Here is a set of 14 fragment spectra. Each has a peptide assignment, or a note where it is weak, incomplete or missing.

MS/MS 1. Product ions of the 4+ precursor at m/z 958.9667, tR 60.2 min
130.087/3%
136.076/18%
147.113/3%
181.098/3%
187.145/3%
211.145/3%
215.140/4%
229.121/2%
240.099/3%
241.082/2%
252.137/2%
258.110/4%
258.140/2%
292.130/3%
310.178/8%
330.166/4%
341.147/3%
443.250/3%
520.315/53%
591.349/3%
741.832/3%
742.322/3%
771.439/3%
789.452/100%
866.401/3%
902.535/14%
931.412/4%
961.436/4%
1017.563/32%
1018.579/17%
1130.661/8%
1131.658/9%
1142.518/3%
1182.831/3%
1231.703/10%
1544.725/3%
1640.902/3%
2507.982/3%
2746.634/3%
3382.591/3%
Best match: EQLLHNDEYQETMVESTFMYLTLDLPTAPLYK (good)
Peak annotations:
- 130.087: y_1-NH3+
- 136.076: imm. Y
- 147.113: y_1+
- 187.145: LT-CO internal
- 211.145: LP internal
- 215.140: LT internal
- 229.121: VE internal
- 240.099: b_2-H2O+
- 241.082: b_2-NH3+
- 258.110: b_2+
- 292.130: YQ internal
- 310.178: y_2+
- 330.166: TLD internal
- 443.250: LTLD internal
- 520.315: y_4+
- 591.349: y_5+
- 741.832: b_12-H2O++
- 742.322: b_12-NH3++
- 771.439: y_7-H2O+
- 789.452: y_7+
- 902.535: y_8+
- 961.436: b_8-H2O+
- 1017.563: y_9+
- 1130.661: y_10+
- 1131.658: y_10+ iso1
- 1142.518: b_9+
- 1231.703: y_11+

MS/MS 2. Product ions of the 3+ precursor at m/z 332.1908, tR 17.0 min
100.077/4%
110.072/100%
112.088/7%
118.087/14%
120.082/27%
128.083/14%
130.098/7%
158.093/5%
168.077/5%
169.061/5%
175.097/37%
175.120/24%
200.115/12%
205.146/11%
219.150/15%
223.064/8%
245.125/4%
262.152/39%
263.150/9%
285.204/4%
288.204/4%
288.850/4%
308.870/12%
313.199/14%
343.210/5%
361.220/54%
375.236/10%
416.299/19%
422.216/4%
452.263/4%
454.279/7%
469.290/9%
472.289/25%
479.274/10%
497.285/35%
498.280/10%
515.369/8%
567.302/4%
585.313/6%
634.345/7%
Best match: [Carbamyl]-RLPSHVSR (firm)
Peak annotations:
- 110.072: imm. H
- 112.088: imm. R-NH3
- 158.093: y_1-NH3+
- 175.120: y_1+
- 200.115: b_1+
- 245.125: y_2-NH3+
- 262.152: y_2+
- 285.204: a_2+
- 313.199: b_2+
- 343.210: y_3-H2O+
- 361.220: y_3+
- 469.290: a_4+
- 479.274: b_4-H2O+
- 497.285: b_4+
- 498.280: y_4+
- 567.302: y_5-H2O+
- 585.313: y_5+
- 634.345: b_5+

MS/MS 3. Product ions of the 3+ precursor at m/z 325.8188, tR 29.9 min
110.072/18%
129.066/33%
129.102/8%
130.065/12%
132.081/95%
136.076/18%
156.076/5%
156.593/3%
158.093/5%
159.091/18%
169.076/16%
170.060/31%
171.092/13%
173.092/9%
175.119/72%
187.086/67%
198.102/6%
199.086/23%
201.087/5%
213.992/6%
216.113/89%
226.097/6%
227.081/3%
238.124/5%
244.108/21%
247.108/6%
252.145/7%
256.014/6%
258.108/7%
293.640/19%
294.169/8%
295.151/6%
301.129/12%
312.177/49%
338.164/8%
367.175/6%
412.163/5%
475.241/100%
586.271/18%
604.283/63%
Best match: GWGAEYHR (firm)
Peak annotations:
- 110.072: imm. H
- 129.066: GA internal
- 136.076: imm. Y
- 156.593: y_2++
- 158.093: y_1-NH3+
- 159.091: imm. W
- 173.092: AE-CO internal
- 175.119: y_1+
- 201.087: AE internal
- 216.113: a_2+
- 226.097: b_2-H2O+
- 238.124: y_3++
- 244.108: b_2+
- 258.108: GAE internal
- 293.640: y_4-H2O++
- 294.169: y_2-H2O+
- 295.151: y_2-NH3+
- 301.129: b_3+
- 312.177: y_2+
- 338.164: y_5++
- 475.241: y_3+
- 586.271: y_4-H2O+
- 604.283: y_4+

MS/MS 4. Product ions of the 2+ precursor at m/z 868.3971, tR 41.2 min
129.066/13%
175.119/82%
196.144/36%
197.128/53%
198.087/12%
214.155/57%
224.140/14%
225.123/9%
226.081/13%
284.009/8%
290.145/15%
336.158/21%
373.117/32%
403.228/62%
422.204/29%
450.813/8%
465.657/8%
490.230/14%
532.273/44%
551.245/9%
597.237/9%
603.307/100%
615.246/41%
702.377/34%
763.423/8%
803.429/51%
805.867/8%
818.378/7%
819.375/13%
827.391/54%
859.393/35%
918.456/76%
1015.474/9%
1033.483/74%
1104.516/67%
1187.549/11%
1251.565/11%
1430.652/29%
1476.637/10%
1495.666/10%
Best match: [Carbamyl]-QISQ[Deamidated]MADDTVAELDR (tentative); alternatively [Carbamyl]-Q[Deamidated]ISQMADDTVAELDR (tentative)
The site of the modification is ambiguous.
Peak annotations for the leading candidate:
- 175.119: y_1+
- 290.145: y_2+
- 403.228: y_3+
- 532.273: y_4+
- 603.307: y_5+
- 615.246: b_5-NH3+
- 702.377: y_6+
- 803.429: y_7+
- 859.393: p-H2O++
- 918.456: y_8+
- 1015.474: y_9-H2O+
- 1033.483: y_9+
- 1104.516: y_10+

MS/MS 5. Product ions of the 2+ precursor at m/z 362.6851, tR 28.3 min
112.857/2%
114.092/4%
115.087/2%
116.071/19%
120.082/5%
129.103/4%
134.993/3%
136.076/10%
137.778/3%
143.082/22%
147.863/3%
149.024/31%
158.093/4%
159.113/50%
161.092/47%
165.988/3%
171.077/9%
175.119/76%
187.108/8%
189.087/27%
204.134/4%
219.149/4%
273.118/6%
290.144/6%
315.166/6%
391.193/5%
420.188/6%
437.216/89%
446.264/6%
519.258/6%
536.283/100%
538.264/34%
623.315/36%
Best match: TSVFDR (firm)
Peak annotations:
- 120.082: imm. F
- 158.093: y_1-NH3+
- 159.113: SV-CO internal
- 161.092: a_2+
- 171.077: b_2-H2O+
- 175.119: y_1+
- 187.108: SV internal
- 189.087: b_2+
- 273.118: y_2-NH3+
- 290.144: y_2+
- 420.188: y_3-NH3+
- 437.216: y_3+
- 519.258: y_4-NH3+
- 536.283: y_4+
- 623.315: y_5+

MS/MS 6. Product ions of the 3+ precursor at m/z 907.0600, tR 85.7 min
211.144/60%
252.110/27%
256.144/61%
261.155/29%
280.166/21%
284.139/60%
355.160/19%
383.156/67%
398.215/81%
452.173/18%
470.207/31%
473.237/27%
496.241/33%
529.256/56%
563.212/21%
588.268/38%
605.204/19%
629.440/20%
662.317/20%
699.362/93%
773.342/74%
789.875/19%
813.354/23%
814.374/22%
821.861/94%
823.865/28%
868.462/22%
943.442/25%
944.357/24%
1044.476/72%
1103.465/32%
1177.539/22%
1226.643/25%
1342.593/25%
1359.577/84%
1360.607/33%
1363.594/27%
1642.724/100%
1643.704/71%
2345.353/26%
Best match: ESSPLFDDGQ[Deamidated]PWGEETEDGIMHNK (tentative); alternatively ESSPLFDDGQPWGEETEDGIMHNK selected as M+1 (speculative)
A deamidated peptide is hard to tell from a heavier isotope of the unmodified one.
Peak annotations for the leading candidate:
- 211.144: PL internal
- 252.110: HN internal
- 256.144: PW-CO internal
- 261.155: y_2+
- 284.139: PW internal
- 383.156: b_4-H2O+
- 398.215: y_3+
- 470.207: GQ[Deamidated]PW internal
- 473.237: PLFD internal
- 496.241: b_5-H2O+
- 529.256: y_4+
- 588.268: PLFDD internal
- 699.362: y_6+
- 773.342: y_13++
- 813.354: y_14-NH3++
- 814.374: y_7+
- 821.861: y_14++
- 943.442: y_8+
- 1044.476: y_9+
- 1103.465: y_19++
- 1359.577: y_12+
- 1642.724: y_14+

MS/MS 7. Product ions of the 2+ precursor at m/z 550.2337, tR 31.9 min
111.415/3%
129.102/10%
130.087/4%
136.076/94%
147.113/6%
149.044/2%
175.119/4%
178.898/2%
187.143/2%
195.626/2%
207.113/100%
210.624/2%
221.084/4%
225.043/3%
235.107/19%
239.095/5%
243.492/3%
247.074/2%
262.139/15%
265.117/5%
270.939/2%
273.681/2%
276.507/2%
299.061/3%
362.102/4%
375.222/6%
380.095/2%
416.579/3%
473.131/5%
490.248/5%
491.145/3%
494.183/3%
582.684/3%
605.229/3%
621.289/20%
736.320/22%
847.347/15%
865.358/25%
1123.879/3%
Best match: AYQ[Deamidated]DMDIDK (firm)
Peak annotations:
- 129.102: y_1-H2O+
- 130.087: y_1-NH3+
- 136.076: imm. Y
- 147.113: y_1+
- 207.113: a_2+
- 235.107: b_2+
- 247.074: DM internal
- 262.139: y_2+
- 362.102: DMD internal
- 375.222: y_3+
- 490.248: y_4+
- 491.145: Q[Deamidated]DMD internal
- 621.289: y_5+
- 736.320: y_6+
- 847.347: y_7-H2O+
- 865.358: y_7+

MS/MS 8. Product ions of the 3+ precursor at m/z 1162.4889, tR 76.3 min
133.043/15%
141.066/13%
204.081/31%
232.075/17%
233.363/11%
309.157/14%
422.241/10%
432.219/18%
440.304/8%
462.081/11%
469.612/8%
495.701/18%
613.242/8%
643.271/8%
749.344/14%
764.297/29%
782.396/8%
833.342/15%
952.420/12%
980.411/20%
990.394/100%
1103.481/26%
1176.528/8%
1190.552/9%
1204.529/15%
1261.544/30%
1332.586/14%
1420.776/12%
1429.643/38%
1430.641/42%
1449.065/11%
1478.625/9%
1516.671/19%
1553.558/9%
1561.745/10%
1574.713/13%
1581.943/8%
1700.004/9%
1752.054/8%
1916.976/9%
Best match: C[Carbamidomethyl]APGYFHFPLC[Carbamidomethyl]QLC[Carbamidomethyl]GC[Carbamidomethyl]SPAGTLPEGC[Carbamidomethyl]DEAGR selected as M+1 (fair); alternatively C[Carbamidomethyl]APGYFHFPLC[Carbamidomethyl]Q[Deamidated]LC[Carbamidomethyl]GC[Carbamidomethyl]SPAGTLPEGC[Carbamidomethyl]DEAGR (speculative)
A deamidated peptide is hard to tell from a heavier isotope of the unmodified one.
Peak annotations for the leading candidate:
- 133.043: a_1+
- 204.081: a_2+
- 232.075: b_2+
- 432.219: y_4+
- 495.701: y_9++
- 749.344: PGYFHF internal
- 764.297: y_7+
- 833.342: b_7+
- 952.420: a_8+
- 980.411: b_8+
- 990.394: y_9+
- 1103.481: y_10+
- 1190.552: b_10+
- 1204.529: y_11+
- 1261.544: y_12+
- 1332.586: y_13+
- 1429.643: y_14+
- 1430.641: y_14+ iso1
- 1478.625: b_12+
- 1516.671: y_15+

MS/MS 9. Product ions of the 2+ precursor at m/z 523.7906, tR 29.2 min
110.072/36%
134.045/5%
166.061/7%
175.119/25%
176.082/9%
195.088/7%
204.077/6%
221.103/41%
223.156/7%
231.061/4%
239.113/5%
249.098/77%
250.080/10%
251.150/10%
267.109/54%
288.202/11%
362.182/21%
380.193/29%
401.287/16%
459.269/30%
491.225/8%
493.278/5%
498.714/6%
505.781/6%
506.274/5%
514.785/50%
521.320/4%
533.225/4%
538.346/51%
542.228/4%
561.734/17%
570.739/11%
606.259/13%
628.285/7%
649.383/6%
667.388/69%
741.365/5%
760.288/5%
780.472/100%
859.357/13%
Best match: EHLEHLLR (firm)
Peak annotations:
- 110.072: imm. H
- 175.119: y_1+
- 223.156: HL-CO internal
- 239.113: a_2+
- 249.098: b_2-H2O+
- 251.150: HL internal
- 267.109: b_2+
- 288.202: y_2+
- 362.182: b_3-H2O+
- 380.193: b_3+
- 401.287: y_3+
- 459.269: y_7++
- 491.225: b_4-H2O+
- 493.278: LEHL internal
- 514.785: p-H2O++
- 521.320: y_4-NH3+
- 538.346: y_4+
- 628.285: b_5-H2O+
- 649.383: y_5-H2O+
- 667.388: y_5+
- 741.365: b_6-H2O+
- 780.472: y_6+

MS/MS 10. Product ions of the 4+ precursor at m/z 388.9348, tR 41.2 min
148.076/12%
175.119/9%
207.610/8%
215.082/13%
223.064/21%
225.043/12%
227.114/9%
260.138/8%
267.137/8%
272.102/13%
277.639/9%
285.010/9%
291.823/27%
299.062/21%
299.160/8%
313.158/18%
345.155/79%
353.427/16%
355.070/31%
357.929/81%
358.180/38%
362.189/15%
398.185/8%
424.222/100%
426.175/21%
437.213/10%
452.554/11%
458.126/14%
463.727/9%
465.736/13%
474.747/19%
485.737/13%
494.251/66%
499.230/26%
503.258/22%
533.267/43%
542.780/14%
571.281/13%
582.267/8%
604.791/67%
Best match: [Acetyl]-M[Oxidation]FGGPGTASRPSSSR (good)
Peak annotations:
- 175.119: y_1+
- 267.137: y_5++
- 424.222: y_8++
- 465.736: y_9-H2O++
- 474.747: y_9++
- 494.251: y_10-H2O++
- 503.258: y_10++
- 533.267: y_5+
- 542.780: y_11-H2O++

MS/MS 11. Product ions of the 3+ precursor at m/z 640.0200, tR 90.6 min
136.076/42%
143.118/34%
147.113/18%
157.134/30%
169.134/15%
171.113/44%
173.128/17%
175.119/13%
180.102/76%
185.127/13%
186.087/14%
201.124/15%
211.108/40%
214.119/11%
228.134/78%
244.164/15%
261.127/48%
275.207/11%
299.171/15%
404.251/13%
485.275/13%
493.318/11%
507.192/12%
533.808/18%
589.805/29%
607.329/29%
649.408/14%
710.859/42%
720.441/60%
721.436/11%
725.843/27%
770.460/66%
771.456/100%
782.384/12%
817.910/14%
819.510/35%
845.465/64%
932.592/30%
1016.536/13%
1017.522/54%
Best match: VQGGALEDSQLVAGVAFKK selected as M+1 (good)
Peak annotations:
- 147.113: y_1+
- 186.087: GGA internal
- 211.108: b_2-NH3+
- 228.134: b_2+
- 275.207: y_2+
- 299.171: GGAL internal
- 493.318: y_4+
- 649.408: y_6+
- 720.441: y_7+
- 819.510: y_8+
- 845.465: y_17++
- 932.592: y_9+

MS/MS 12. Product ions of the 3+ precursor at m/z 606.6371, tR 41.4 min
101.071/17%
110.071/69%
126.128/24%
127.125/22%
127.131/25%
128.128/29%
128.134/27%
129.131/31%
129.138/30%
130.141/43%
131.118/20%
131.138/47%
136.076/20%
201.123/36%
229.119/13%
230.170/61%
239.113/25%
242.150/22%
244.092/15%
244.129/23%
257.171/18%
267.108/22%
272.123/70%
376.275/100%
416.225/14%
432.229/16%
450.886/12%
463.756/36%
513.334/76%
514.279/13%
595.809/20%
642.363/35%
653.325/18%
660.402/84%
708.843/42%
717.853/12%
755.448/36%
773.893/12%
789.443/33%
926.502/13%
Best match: [Carbamyl]-DILQDYTHEFHKTK (good)
Peak annotations:
- 101.071: imm. Q
- 110.071: imm. H
- 136.076: imm. Y
- 244.129: a_2+
- 272.123: b_2+
- 463.756: y_7++
- 514.279: y_8++
- 595.809: y_9++
- 642.363: y_5-H2O+
- 653.325: y_10++
- 660.402: y_5+
- 708.843: y_11-NH3++
- 773.893: y_12++
- 789.443: y_6+
- 926.502: y_7+

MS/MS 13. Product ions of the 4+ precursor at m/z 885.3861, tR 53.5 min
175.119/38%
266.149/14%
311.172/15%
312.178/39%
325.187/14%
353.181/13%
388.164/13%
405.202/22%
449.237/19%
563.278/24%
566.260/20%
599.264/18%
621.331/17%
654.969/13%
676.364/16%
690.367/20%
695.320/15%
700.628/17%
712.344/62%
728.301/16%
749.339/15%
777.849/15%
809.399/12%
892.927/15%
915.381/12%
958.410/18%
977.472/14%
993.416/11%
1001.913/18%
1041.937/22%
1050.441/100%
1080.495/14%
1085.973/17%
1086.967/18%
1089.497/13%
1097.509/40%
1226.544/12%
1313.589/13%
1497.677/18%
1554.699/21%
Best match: NPVQC[Carbamidomethyl]LPPASSGC[Carbamidomethyl]APSSGGC[Carbamidomethyl]GPSSEGGC[Carbamidomethyl]FLNHHR (firm)
Peak annotations:
- 175.119: y_1+
- 266.149: PPA internal
- 311.172: b_3+
- 312.178: y_2+
- 325.187: PVQ internal
- 353.181: PPAS internal
- 388.164: VQC[Carbamidomethyl] internal
- 449.237: y_3+
- 563.278: y_4+
- 599.264: b_5+
- 676.364: y_5+
- 695.320: b_6-NH3+
- 700.628: y_20+++
- 712.344: b_6+
- 749.339: y_13++
- 777.849: y_14++
- 809.399: b_7+
- 958.410: y_18++
- 977.472: b_9+
- 993.416: y_19-NH3++
- 1001.913: y_19++
- 1041.937: y_20-NH3++
- 1050.441: y_20++
- 1080.495: y_9-NH3+
- 1085.973: y_21++
- 1097.509: y_9+
- 1226.544: y_10+
- 1313.589: y_11+
- 1497.677: y_13+
- 1554.699: y_14+

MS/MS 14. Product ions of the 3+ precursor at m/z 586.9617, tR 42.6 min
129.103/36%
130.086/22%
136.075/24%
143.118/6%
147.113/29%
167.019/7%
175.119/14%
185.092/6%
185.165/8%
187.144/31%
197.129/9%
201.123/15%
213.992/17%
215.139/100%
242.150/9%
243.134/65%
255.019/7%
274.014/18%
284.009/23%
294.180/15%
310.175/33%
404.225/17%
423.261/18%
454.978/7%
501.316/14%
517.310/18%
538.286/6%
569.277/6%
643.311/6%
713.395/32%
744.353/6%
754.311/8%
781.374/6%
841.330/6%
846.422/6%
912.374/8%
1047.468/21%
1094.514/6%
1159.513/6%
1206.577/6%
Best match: IEVLQQHENEDIYK selected as M+1 (good)
Peak annotations:
- 129.103: y_1-H2O+
- 130.086: y_1-NH3+
- 136.075: imm. Y
- 147.113: y_1+
- 215.139: a_2+
- 242.150: LQ internal
- 243.134: b_2+
- 310.175: y_2+
- 423.261: y_3+
- 538.286: y_4+
- 781.374: y_6+
- 1047.468: y_8+

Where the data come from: Source organism: Homo sapiens. Proteins were proteolysed with trypsin. The peptide ions were fragmented by HCD.